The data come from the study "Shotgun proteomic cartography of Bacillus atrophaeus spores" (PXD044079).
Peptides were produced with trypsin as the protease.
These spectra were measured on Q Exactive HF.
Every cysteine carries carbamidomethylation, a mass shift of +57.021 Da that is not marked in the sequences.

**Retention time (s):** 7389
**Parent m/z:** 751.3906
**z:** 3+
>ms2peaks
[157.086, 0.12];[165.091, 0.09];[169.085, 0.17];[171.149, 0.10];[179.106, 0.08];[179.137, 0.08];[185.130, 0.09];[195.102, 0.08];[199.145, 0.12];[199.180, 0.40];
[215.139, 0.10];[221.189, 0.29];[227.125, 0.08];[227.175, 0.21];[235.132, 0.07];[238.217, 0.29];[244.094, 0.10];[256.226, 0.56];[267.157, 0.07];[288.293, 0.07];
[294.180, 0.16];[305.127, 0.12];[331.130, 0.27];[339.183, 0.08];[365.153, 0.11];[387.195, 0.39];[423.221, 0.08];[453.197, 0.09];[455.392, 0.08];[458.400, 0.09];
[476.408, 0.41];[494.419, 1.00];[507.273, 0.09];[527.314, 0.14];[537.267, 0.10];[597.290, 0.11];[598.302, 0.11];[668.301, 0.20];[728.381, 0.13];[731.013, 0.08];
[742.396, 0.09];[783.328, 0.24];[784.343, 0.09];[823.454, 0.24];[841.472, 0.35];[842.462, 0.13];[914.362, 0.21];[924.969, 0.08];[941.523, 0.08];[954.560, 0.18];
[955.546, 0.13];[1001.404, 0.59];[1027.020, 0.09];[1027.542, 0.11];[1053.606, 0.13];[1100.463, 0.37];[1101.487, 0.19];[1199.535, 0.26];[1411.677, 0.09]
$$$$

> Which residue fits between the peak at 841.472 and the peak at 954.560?
Delta = 113.088; match: leucine or isoleucine (L/I) (residue mass 113.084).

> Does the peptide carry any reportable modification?
No.

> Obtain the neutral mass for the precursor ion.
2251.150 Da. Working: subtract the proton mass 1.00728 from the m/z, then multiply by 3.

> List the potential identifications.
#1 ILSEEGLVIVVVSMDMNEFK	0.99

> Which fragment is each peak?
- a2, 199.180
- b2, 227.175
- y2, 294.180
- y3, 423.221
- y4, 537.267
- y5, 668.301
- b7, 742.396
- y6, 783.328
- b8-H2O, 823.454
- b8, 841.472
- y7, 914.362
- b9, 954.560
- y8, 1001.404
- b10, 1053.606
- y9, 1100.463
- y10, 1199.535
- y12, 1411.677

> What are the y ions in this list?
y2, y3, y4, y5, y6, y7, y8, y9, y10 and y12.